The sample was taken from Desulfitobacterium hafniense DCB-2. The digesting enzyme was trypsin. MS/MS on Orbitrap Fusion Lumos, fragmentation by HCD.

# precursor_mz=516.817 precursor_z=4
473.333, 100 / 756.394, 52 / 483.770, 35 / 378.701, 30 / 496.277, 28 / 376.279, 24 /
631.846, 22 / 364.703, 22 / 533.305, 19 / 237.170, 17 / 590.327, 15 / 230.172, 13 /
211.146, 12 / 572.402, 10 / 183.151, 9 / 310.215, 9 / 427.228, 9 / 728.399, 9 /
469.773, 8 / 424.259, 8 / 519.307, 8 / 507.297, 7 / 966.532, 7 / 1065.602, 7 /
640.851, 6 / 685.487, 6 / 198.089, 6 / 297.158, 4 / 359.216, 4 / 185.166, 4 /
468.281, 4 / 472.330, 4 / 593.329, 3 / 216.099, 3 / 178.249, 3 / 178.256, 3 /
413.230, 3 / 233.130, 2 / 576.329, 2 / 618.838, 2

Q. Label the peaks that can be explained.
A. 376.279 -> y_1 +K[+229.1629], 473.333 -> y_2 +P, 237.170 -> y_2^2, 572.402 -> y_3 +V, 685.487 -> y_4 +I, 359.216 -> b_1 +[+229.1629]-E, 496.277 -> b_2 +H, 593.329 -> b_3 +P, 756.394 -> b_4 +Y, 378.701 -> b_4^2, 427.228 -> b_5^2 +P, 966.532 -> b_6 +L, 483.770 -> b_6^2, 1065.602 -> b_7 +V, 533.305 -> b_7^2, 590.327 -> b_8^2 +N, 640.851 -> b_9^2 +T, 631.846 -> b_9-H2O^2, 468.281 -> a_2, 728.399 -> a_4, 183.151 -> int(PL-CO), 198.089 -> int(NT-H2O), 211.146 -> int(PL), 216.099 -> int(NT), 310.215 -> int(PLV), 424.259 -> int(PLVN), 230.172 -> cleaved tag

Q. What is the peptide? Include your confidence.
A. [+229.1629]-EHPYPLVNTVIVPK[+229.1629]
Conf.: 99%
Other contenders: none found